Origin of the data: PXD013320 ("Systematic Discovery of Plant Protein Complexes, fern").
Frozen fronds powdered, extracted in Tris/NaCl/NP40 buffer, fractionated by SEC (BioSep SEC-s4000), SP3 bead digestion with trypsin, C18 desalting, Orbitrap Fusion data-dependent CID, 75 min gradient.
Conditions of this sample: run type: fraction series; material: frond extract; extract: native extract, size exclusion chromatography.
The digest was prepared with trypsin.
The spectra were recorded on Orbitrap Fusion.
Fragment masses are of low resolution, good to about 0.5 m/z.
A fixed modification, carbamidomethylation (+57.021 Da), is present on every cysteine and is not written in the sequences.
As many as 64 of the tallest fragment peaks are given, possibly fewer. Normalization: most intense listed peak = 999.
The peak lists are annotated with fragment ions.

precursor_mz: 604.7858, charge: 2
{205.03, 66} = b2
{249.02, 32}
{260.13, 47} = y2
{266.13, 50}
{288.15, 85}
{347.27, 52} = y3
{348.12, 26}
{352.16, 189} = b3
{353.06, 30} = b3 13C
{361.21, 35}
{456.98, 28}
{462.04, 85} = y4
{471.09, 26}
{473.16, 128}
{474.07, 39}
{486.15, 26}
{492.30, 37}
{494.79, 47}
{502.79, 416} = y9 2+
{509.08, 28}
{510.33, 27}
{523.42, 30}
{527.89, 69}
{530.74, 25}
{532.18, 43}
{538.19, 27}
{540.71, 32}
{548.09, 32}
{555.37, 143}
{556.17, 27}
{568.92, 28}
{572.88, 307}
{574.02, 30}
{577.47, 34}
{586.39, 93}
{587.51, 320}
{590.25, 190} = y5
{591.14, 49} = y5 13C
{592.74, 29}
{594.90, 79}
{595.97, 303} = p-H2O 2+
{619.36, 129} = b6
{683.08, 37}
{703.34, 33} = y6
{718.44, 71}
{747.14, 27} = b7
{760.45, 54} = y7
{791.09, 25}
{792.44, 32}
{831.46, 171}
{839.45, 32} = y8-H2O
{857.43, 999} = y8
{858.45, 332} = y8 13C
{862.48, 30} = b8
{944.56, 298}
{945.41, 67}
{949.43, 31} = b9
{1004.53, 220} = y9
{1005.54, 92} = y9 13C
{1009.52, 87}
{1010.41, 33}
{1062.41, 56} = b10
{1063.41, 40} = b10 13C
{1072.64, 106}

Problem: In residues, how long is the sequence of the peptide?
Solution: Number of residues: 11.

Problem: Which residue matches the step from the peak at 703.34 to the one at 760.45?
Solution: A gap of 57.11 fits glycine (G), residue mass 57.02.

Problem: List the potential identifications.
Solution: GM[Oxidation]M[Oxidation]PGIQDSLK
Probability: 0.99

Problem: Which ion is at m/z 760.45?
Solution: The ion y7 gives the peak at m/z 760.45; it corresponds to the last 7 residues (GIQDSLK), charge 1+.

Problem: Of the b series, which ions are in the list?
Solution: b2, b3, b6, b7, b8, b9 and b10.